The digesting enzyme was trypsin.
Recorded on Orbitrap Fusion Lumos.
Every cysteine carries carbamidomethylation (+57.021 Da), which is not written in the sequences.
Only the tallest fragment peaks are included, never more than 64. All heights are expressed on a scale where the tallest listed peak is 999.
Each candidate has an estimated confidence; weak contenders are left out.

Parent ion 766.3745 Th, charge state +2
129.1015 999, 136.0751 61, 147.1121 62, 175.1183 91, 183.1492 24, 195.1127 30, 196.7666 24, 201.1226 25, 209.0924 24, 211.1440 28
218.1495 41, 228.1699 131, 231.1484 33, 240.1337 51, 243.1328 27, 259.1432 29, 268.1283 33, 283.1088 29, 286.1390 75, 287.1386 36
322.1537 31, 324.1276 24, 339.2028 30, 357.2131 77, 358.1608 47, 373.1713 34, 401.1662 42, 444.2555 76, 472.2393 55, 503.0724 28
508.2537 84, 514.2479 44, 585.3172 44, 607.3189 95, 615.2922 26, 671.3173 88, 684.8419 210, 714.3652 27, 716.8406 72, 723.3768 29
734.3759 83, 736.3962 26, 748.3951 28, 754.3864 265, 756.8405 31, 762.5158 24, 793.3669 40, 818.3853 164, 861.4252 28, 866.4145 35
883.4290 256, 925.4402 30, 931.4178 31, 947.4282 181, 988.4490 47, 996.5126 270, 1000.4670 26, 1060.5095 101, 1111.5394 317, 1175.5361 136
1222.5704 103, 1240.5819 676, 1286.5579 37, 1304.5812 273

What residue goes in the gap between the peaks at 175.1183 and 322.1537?
The two peaks differ by 147.0354; this matches methionine (M) with oxidation, residue mass 147.0354.

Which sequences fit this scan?
VKEDLEFYSVM[+15.9949]R
Probability correct: 99%

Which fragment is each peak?
imm Y = 136.0751; y1+ = 175.1183; b2-NH3+ = 211.1440; b2+ = 228.1699; y2+ = 322.1537; b3-H2O+ = 339.2028; b3+ = 357.2131; int(EDL) = 358.1608; int(KED) = 373.1713; y4-CH4SO+ = 444.2555; b4+ = 472.2393; y4+ = 508.2537; b5+ = 585.3172; y5-CH4SO+ = 607.3189; y5+ = 671.3173; y11-CH4SO++ = 684.8419; b6+ = 714.3652; y11++ = 716.8406; p-CH4SO++ = 734.3759; y6-CH4SO+ = 754.3864; y6+ = 818.3853; b7+ = 861.4252; y7-CH4SO+ = 883.4290; y7+ = 947.4282; y8-CH4SO+ = 996.5126; y8+ = 1060.5095; y9-CH4SO+ = 1111.5394; y9+ = 1175.5361; y10-CH4SO+ = 1240.5819; y10-H2O+ = 1286.5579; y10+ = 1304.5812

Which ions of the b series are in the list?
b2, b3, b4, b5, b6 and b7.